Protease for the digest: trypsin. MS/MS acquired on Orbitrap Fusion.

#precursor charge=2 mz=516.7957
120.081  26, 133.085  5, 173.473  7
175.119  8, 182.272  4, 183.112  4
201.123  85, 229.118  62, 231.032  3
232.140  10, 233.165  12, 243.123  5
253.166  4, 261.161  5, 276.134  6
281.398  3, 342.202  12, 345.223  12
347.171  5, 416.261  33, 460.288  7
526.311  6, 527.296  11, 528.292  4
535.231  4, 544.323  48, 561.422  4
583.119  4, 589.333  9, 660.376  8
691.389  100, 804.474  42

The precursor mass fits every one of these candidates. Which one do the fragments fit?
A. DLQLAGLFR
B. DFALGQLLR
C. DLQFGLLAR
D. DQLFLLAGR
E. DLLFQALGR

E = DLLFQALGR.

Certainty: very strong
Peak assignments:
immonium F: 120.08
y1: 175.12
a2: 201.12
b2: 229.12
y2: 232.14
internal LF-CO: 233.17
internal LF: 261.16
internal FQ: 276.13
b3: 342.20
y3: 345.22
internal FQA: 347.17
y4: 416.26
y5-NH3: 527.30
y5: 544.32
y6: 691.39
y7: 804.47